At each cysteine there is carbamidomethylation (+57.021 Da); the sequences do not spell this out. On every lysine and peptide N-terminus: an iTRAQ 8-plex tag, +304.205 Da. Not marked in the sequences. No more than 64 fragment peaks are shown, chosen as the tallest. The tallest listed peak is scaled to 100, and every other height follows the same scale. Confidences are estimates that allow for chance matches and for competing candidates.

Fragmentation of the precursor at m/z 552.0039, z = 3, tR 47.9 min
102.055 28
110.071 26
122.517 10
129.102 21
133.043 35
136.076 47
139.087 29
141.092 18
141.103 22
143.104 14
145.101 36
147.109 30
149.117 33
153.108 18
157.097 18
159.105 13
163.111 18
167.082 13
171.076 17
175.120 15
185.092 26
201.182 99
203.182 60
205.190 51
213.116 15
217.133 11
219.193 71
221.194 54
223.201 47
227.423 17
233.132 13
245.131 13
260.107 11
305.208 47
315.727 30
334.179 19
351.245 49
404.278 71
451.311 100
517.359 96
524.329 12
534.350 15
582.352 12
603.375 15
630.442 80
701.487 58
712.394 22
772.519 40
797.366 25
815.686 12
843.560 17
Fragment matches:
451.311 y1
517.359 b2
630.442 b3
404.278 b1
701.487 b4
305.208 whole tag
772.519 b5
133.043 immonium C(cam)
712.394 y3
843.560 b6
534.350 y2-H2O
Rank 1: VLLAAAVCTK (90%)
Molecular formula: C60[13C]14H132N18[15N]2O19S; Theoretical neutral mass: 1653.0109 Da; Precursor error: -12.7 ppm; Bond coverage: 8 of 9; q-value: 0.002

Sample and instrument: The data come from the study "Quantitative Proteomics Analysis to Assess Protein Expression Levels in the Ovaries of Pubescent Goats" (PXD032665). The sample originates from Capra hircus. Recorded for this sample: strain: Anhui white goat; material: ovary; itraq mix: prepubertal and pubertal ovaries. Digestion protease: trypsin. Note that the instrument was Q Exactive HF.